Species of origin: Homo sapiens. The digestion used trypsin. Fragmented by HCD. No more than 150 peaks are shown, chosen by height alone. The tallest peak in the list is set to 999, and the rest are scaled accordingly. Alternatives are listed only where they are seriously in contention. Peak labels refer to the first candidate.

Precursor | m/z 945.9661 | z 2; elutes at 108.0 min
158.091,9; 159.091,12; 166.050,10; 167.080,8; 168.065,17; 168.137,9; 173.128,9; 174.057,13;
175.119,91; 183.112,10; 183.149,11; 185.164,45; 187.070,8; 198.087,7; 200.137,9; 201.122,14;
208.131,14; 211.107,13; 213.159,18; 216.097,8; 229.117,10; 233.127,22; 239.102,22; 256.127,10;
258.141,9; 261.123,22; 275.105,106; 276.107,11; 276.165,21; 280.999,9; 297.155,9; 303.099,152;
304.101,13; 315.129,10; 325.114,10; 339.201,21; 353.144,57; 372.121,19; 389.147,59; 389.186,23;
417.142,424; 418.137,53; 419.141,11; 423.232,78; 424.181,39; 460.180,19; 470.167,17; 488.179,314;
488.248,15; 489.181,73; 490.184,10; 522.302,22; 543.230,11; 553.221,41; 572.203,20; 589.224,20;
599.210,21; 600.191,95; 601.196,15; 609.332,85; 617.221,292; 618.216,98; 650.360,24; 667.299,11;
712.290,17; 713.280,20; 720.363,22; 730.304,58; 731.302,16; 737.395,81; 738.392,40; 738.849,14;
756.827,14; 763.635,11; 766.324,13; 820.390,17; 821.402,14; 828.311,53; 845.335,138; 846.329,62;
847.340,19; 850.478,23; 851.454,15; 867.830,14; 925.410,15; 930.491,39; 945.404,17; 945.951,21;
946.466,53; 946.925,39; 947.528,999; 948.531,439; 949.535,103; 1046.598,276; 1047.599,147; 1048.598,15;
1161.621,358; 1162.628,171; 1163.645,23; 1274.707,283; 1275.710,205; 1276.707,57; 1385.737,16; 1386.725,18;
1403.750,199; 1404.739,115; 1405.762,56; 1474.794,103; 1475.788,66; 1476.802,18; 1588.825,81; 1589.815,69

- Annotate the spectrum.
  158.091 [y1-NH3], 174.057 [b1], 175.119 [y1], 198.087 [internal-QS-H2O], 201.122 [internal-LD-CO], 216.097 [internal-QS], 229.117 [internal-LD], 275.105 [a2], 276.107 [a2 iso1], 276.165 [y2], 303.099 [b2], 304.101 [b2 iso1], 315.129 [internal-ENA], 339.201 [internal-PIQ], 389.147 [a3], 417.142 [b3], 423.232 [y3], 470.167 [b4-H2O], 488.179 [b4], 489.181 [b4 iso1], 490.184 [b4 iso2], 522.302 [y4], 589.224 [a5], 599.210 [b5-H2O], 600.191 [b5-NH3], 601.196 [b5-NH3 iso1], 609.332 [y5], 617.221 [b5], 712.290 [b6-H2O], 713.280 [b6-NH3], 720.363 [y6-NH3], 730.304 [b6], 731.302 [b6 iso1], 737.395 [y6], 738.392 [y6 iso1], 828.311 [b7-NH3], 845.335 [b7], 850.478 [y7], 1046.598 [y9], 1047.599 [y9 iso1], 1048.598 [y9 iso2], 1161.621 [y10], 1162.628 [y10 iso1], 1274.707 [y11], 1275.710 [y11 iso1], 1276.707 [y11 iso2], 1385.737 [y12-H2O], 1386.725 [y12-NH3], 1403.750 [y12], 1474.794 [y13], 1475.788 [y13 iso1], 1476.802 [y13 iso2], 1588.825 [y14], 1589.815 [y14 iso1]

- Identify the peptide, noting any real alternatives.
  (ac)-MENAELDVPIQSVFTR (secure)

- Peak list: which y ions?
  y1, y2, y3, y4, y5, y6, y7, y9, y10, y11, y12, y13 and y14.

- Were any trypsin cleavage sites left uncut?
  Count: 0.